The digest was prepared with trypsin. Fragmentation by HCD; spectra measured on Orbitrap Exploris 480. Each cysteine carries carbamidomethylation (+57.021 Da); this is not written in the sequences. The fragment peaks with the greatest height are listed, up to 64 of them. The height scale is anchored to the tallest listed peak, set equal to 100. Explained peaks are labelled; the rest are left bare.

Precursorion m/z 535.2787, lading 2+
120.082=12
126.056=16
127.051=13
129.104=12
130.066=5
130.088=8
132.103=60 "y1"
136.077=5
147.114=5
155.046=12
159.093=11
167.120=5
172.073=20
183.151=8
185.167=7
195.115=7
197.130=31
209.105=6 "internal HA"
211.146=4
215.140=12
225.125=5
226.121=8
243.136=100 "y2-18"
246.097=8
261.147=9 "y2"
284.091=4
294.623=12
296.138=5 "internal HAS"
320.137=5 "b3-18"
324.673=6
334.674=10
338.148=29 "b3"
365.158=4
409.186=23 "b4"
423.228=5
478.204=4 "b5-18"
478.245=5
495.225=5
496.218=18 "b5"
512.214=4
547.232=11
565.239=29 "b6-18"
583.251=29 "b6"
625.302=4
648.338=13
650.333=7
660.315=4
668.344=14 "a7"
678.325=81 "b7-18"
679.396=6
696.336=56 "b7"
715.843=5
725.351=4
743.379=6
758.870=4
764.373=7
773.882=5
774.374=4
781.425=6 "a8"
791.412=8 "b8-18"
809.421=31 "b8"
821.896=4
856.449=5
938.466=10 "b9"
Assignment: AEHASSLLEL
Reliability: 99%
Also possible: -
PTMs: none
Chemical formula: C46H76N12O17
Mass error: -2.1 ppm
Cleavages seen: 7 of 9
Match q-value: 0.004
Observed mass: 1068.543 Da
Cleavage: one end was not made by the enzyme
Order not shown by the fragments: A1-H3